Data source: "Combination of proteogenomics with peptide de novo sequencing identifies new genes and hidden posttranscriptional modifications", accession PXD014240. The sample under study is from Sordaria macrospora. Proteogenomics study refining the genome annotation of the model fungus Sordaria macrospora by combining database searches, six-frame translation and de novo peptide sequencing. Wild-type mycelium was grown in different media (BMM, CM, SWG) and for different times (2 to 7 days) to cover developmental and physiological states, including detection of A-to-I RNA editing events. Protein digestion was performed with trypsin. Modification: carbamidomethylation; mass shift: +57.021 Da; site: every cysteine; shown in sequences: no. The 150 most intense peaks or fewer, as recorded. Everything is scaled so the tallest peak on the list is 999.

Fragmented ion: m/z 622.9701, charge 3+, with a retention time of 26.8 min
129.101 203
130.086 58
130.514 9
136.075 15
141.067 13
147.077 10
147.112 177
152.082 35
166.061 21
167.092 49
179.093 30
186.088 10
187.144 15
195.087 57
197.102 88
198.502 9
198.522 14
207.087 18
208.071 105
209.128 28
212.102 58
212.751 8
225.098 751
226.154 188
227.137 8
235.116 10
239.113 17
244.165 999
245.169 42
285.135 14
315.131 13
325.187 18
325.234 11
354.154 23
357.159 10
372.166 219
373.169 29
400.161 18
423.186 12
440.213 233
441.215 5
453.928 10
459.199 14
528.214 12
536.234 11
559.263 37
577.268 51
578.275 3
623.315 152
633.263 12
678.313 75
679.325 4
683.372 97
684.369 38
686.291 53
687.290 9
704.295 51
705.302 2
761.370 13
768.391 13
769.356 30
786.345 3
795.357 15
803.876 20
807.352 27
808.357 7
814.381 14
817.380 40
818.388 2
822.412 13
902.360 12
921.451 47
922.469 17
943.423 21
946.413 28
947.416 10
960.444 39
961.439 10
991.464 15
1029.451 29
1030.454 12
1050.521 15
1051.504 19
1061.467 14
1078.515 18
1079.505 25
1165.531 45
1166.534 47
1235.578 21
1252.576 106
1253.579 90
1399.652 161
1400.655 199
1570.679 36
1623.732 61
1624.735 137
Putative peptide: SHFSSSALETHPNLDPK [99%]
PTMs: none
Calculated monoisotopic mass: 1865.8908 Da
Precursor error: -1.2 ppm
Cleavages seen: 10 of 16
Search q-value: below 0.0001
Organism: Sordaria macrospora
Observed mass: 1865.888 Da
Stretches of unproven order: S1-H2, T10-H11, P12-D15
Fragment matches:
ion	m/z
y1	147.11
y2	244.17
y6	683.37
y9	1050.52
b2	225.10
b3	372.17
b4	459.20
b6	633.26
b7	704.30
b8	817.38
b9	946.41
b15	1623.73
y1-H2O	129.10
y1-NH3	130.09
y2-H2O	226.15
y2-NH3	227.14
b2-H2O	207.09
b3-H2O	354.15
b5-H2O	528.21
b7-H2O	686.29
b10-H2O	1029.45
b11-H2O	1166.53
a2	197.10
int(PN)	212.10
int(HP)	235.12
int(TH)	239.11
int(HF)	285.14
int(PNL)	325.19
int(PNLD)	440.21
y2 isotope	245.17
b3 isotope	373.17
int(PNLD) isotope	441.22
y6 isotope	684.37
b7-H2O isotope	687.29
b7 isotope	705.30
b8 isotope	818.39
b9 isotope	947.42
b10-H2O isotope	1030.45